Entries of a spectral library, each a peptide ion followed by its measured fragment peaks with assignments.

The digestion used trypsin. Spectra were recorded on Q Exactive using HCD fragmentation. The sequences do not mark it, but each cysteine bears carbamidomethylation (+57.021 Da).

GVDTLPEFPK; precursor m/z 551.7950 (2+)
84.05 | 142 immonium E-H2O
84.08 | 151 immonium K-NH3
86.10 | 1000 immonium L/I
96.78 | 47
101.07 | 131
102.06 | 79 immonium E
104.05 | 50
110.07 | 156
120.08 | 368 immonium F
129.10 | 823 a2
130.07 | 44
130.09 | 92 y1-NH3
136.08 | 367
143.12 | 127
147.11 | 164 y1
155.08 | 57
157.10 | 240 b2
157.13 | 86
159.08 | 65
159.11 | 50
169.13 | 45
171.11 | 125
173.09 | 49
173.13 | 49
175.12 | 256
183.15 | 53 LP-CO internal
185.13 | 60
185.17 | 86
187.11 | 55
189.09 | 52 DT-CO internal
197.13 | 97 TL-H2O internal
201.12 | 162
211.14 | 45 LP internal
215.14 | 55 TL internal
217.08 | 111 DT internal
226.15 | 58 y2-H2O
227.10 | 82 PE internal
229.12 | 46
242.15 | 52
244.17 | 207 y2
265.12 | 75
272.12 | 73 b3
288.20 | 52
293.11 | 46
294.18 | 152
312.16 | 55
355.16 | 60 b4-H2O
361.20 | 77
373.17 | 64 b4
374.17 | 100 PEF internal
391.23 | 96 y3
534.26 | 96
542.29 | 50
542.79 | 65 prec-H2O(2+)
617.33 | 483 y5
704.40 | 81
728.39 | 74
730.41 | 72 y6
746.42 | 53
773.45 | 53
809.38 | 86
831.46 | 91 y7
859.47 | 59
946.49 | 188 y8
Probability correct: 0.99

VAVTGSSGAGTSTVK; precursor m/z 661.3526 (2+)
95.06 | 124
96.78 | 38
110.07 | 35
122.07 | 79
129.10 | 175 y1-H2O
130.09 | 53 y1-NH3
136.08 | 42
138.05 | 41
143.12 | 119 a2
147.11 | 114 y1
159.08 | 42
171.11 | 360 b2
173.13 | 43
175.12 | 87
201.12 | 111
210.03 | 212
218.15 | 35
225.16 | 76
230.11 | 42 AGT internal
234.15 | 35
240.13 | 45 VTG-H2O internal
258.14 | 42 VTG internal
267.96 | 49
270.18 | 117 b3
286.10 | 42
310.17 | 59
311.17 | 57
313.13 | 43
316.15 | 37
331.16 | 35
339.17 | 41
340.17 | 56
357.14 | 45
371.23 | 44 b4
405.25 | 45
427.18 | 76
476.98 | 39
515.27 | 47
527.26 | 41
543.25 | 82
546.28 | 43
567.30 | 51 y13-H2O(2+)
572.27 | 36
589.26 | 34
592.33 | 68 y6
626.33 | 64
643.36 | 201
644.33 | 1000
645.35 | 53 y7-H2O
652.33 | 34
652.82 | 65
653.31 | 62
720.39 | 88 y8
807.42 | 123 y9
816.40 | 184
845.44 | 79
889.43 | 39
894.45 | 91 y10
951.47 | 266 y11
1010.52 | 59
1013.47 | 48
1052.52 | 334 y12
1151.59 | 51 y13
1211.54 | 37
Probability correct: 0.99

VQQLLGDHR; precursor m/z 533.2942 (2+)
84.05 | 50 immonium Q-NH3
86.10 | 207 immonium L/I
93.16 | 30
96.77 | 24
96.78 | 100
101.07 | 117 immonium Q
117.10 | 294
120.08 | 25
129.07 | 20
145.10 | 14
146.09 | 17
173.09 | 104
175.12 | 212 y1
194.08 | 46
200.14 | 22 a2
201.12 | 48
211.11 | 241 b2-NH3
213.16 | 22
214.15 | 25 QL-CO internal
227.18 | 21 LL internal
228.11 | 19
228.13 | 539 b2
235.12 | 14
239.11 | 20
240.10 | 22
241.15 | 23
242.15 | 25 QL internal
245.16 | 16
247.13 | 78
257.12 | 68 QQ internal
286.18 | 112
294.17 | 41 y2-H2O
295.15 | 17 y2-NH3
299.16 | 19 y5(2+)
312.14 | 23
312.18 | 1000 y2
321.16 | 21
325.19 | 17
339.17 | 45 b3-NH3
353.18 | 98
355.70 | 23 y6(2+)
356.19 | 233 b3
370.21 | 18 QQL internal
410.72 | 85 y7-H2O(2+)
411.22 | 130 y7-NH3(2+)
419.73 | 25 y7(2+)
427.20 | 19 y3
438.27 | 15
466.24 | 68
466.73 | 20
469.28 | 26 b4
474.75 | 123 y8-H2O(2+)
475.25 | 182 y8-NH3(2+)
484.23 | 263 y4
515.77 | 54
597.31 | 354 y5
710.28 | 19
710.39 | 330 y6
723.37 | 18
820.44 | 93 y7-H2O
821.43 | 157 y7-NH3
838.45 | 555 y7
949.47 | 25
966.50 | 19
Probability correct: 0.99

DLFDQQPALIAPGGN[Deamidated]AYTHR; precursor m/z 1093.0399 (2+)
159.86 | 48
159.97 | 30
175.12 | 77 y1
201.12 | 81 a2
229.12 | 146 b2
244.09 | 70 DQ internal
257.12 | 66 QQ internal
263.10 | 37 FD internal
280.13 | 29
282.18 | 49 PAL internal
312.18 | 37 y2
355.12 | 55
372.15 | 88 DQQ internal
376.19 | 113 b3
391.16 | 100 FDQ internal
395.27 | 42 PALI internal
408.19 | 48
413.23 | 46 y3
466.30 | 58 PALIA internal
491.21 | 112 b4
502.19 | 30
508.24 | 64
519.22 | 65 FDQQ internal
521.27 | 28
576.28 | 44 y4
586.28 | 32
601.26 | 39 b5-H2O
602.25 | 28 b5-NH3
619.27 | 172 b5
632.30 | 29
636.30 | 83
647.33 | 447 y5
712.29 | 32
719.88 | 63 y14(2+)
720.92 | 27
729.32 | 58 b6-H2O
730.31 | 97 b6-NH3
744.34 | 30 y6-H2O
747.33 | 317 b6
762.35 | 55 y6
774.90 | 50 y15-H2O(2+)
819.37 | 28 y7
839.42 | 39 y16-NH3(2+)
876.39 | 50 y8
915.42 | 65 b8
973.45 | 972 y9
1010.49 | 34 b9-H2O
1011.48 | 28 b9-NH3
1026.47 | 36 y10-H2O
1028.50 | 132 b9
1030.54 | 28
1044.49 | 819 y10
1084.03 | 27 prec-H2O(2+)
1084.53 | 61 prec-NH3(2+)
1141.59 | 100 b10
1157.57 | 340 y11
1212.63 | 68 b11
1240.58 | 33
1270.65 | 125 y12
1341.69 | 70 y13
1421.71 | 29 y14-NH3
1438.74 | 1000 y14
1549.78 | 40 y15-NH3
1566.80 | 56 y15
Probability correct: 0.99